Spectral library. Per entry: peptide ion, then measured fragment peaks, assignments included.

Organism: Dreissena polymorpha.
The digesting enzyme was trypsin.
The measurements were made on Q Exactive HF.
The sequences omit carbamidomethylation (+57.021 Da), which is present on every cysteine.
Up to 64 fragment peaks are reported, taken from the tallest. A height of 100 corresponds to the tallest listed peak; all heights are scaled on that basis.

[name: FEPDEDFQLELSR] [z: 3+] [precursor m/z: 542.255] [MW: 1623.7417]
120.081 : 100 [Imm-F]; 129.066 : 3; 129.102 : 9
130.086 : 2; 136.076 : 7; 158.092 : 3 [y1-NH3]
169.134 : 2; 173.129 : 3 [internal LS-CO]; 175.119 : 20 [y1]
185.092 : 4 [internal PD-CO]; 186.092 : 7; 197.128 : 9
199.180 : 2; 201.124 : 3 [internal LS]; 213.087 : 18 [internal PD]
243.133 : 4 [internal LE]; 245.077 : 3 [internal DE]; 245.124 : 8 [y2-NH3]
249.123 : 24 [a2]; 262.151 : 9 [y2]; 276.134 : 3 [internal FQ]
277.118 : 10 [b2]; 342.130 : 14 [internal EPD]; 360.101 : 2 [internal DED]
375.234 : 22 [y3]; 439.148 : 2; 457.156 : 47 [internal PDED]
486.265 : 4 [y4-H2O]; 504.278 : 38 [y4]; 576.232 : 2
604.229 : 7; 617.361 : 39 [y5]; 715.261 : 2 [b6-H2O]
727.414 : 2 [y6-H2O]; 728.391 : 14 [y6-NH3]; 732.269 : 3
733.264 : 7 [b6]; 745.422 : 10 [y6]; 892.492 : 7 [y7]
1136.556 : 3 [y9]; 1251.595 : 7 [y10]; 1252.568 : 3
ID confidence: confident